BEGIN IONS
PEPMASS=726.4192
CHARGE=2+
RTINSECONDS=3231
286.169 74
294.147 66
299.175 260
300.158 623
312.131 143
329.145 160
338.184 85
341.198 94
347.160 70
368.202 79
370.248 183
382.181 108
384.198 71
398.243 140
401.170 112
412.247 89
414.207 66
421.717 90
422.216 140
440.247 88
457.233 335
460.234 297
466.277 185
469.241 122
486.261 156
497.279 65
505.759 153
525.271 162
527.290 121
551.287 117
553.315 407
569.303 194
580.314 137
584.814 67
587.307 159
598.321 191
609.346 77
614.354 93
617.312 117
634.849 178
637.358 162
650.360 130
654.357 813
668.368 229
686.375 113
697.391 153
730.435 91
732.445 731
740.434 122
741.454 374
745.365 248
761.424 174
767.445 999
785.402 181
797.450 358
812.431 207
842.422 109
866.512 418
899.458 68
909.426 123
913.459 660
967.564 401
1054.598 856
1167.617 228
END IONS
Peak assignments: 299.175: b3, 338.184: y2, 370.248: a4, 398.243: b4, 466.277: y3, 553.315: y4, 569.303: b6-NH3, 654.357: y5, 668.368: b7-NH3, 767.445: y6, 866.512: y7, 967.564: y8, 1054.598: y9
Best hit: LANVSTVLTSKYR
Assignment confidence: near certain, 99%
Modified residues: none
Chemical formula: C64H110N18O20
Mass error: +6.5 ppm
Explained intensity: 37%
Cleavages seen: 9 of 12
Precursor neutral mass: 1450.824 Da
Order not shown by the fragments: L1-N3, Y12-R13

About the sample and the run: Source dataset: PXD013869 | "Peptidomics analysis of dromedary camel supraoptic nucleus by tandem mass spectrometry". The material is from Camelus dromedarius. Experimental condition: run type: fraction series; material: supraoptic nucleus; setting: winter; extract: aqueous 2,5-dihydroxybenzoic acid extract, C18 HPLC fraction. The peptides went into the measurement without being digested by a protease. Data were collected on impact HD.